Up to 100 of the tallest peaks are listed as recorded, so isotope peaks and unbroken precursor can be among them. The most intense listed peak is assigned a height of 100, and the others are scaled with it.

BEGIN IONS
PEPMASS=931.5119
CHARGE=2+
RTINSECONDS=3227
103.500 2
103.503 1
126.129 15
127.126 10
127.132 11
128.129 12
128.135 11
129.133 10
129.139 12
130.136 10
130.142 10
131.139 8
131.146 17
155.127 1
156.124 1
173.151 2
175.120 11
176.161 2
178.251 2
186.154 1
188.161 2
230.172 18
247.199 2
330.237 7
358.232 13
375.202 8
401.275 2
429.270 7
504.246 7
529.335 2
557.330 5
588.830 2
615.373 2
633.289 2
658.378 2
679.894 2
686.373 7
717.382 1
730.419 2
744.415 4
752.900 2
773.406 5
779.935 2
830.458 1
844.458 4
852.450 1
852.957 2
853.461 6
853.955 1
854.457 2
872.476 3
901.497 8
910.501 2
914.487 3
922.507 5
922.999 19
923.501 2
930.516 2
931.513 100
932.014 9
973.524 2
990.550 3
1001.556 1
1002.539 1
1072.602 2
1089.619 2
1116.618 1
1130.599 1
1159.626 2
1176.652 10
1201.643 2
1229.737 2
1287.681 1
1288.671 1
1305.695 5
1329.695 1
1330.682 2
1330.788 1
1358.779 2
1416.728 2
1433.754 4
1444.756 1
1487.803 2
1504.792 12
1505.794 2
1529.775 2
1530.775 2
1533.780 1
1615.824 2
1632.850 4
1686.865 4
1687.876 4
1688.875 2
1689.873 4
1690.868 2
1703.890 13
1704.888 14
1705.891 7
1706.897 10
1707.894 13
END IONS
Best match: (+229.16)-QAQESVK(+229.16)EEAER - 0.99
Modified residues: a TMT 6/10/11-plex tag on the N-terminus and a TMT 6/10/11-plex tag on K7
Chemical formula: C72[13C]8H134N20[15N]2O28
Explained intensity: 75%
Cleavages seen: 11 of 11
Species: Desulfitobacterium hafniense
Ions assigned:
175.120  y1
375.202  y3
504.246  y4
633.289  y5
990.550  y6
1089.619  y7
1176.652  y8
588.830  y8^2+
1305.695  y9
1433.754  y10
717.382  y10^2+
1504.792  y11
752.900  y11^2+
358.232  b1
429.270  b2
557.330  b3
686.373  b4
773.406  b5
872.476  b6
1229.737  b7
615.373  b7^2+
1358.779  b8
679.894  b8^2+
744.415  b9^2+
779.935  b10^2+
844.458  b11^2+
973.524  y6-NH3
1072.602  y7-NH3
1159.626  y8-NH3
1287.681  y9-H2O
1416.728  y10-NH3
330.237  a1
401.275  a2
529.335  a3
658.378  a4
1330.788  a8
922.507  parent-H2O^2+
922.999  parent-NH3^2+
931.513  parent^2+
230.172  whole tag
126.129  tag reporter
127.126  tag reporter
127.132  tag reporter
128.129  tag reporter
128.135  tag reporter
129.133  tag reporter
129.139  tag reporter
130.136  tag reporter
130.142  tag reporter
131.139  tag reporter
131.146  tag reporter
923.501  parent-NH3^2+ 13C
932.014  parent^2+ 13C
1505.794  y11 13C

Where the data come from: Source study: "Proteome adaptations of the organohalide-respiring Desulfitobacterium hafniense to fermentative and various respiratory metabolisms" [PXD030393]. The sample comes from Desulfitobacterium hafniense DCB-2. Cell pellets sonicated, SDS-solubilised, FASP digestion with Lys-C/trypsin, TMT10plex labelling, pooled, OFF-Gel fractionation into 12 fractions; nano RP C18 LC on Orbitrap Fusion Lumos, top-speed DDA with HCD. Recorded for this sample: strain: DCB-2; material: cells; extract: OFF-Gel peptide fraction; fraction: 02. Digestion was done with trypsin. These are HCD spectra acquired on Orbitrap Fusion Lumos.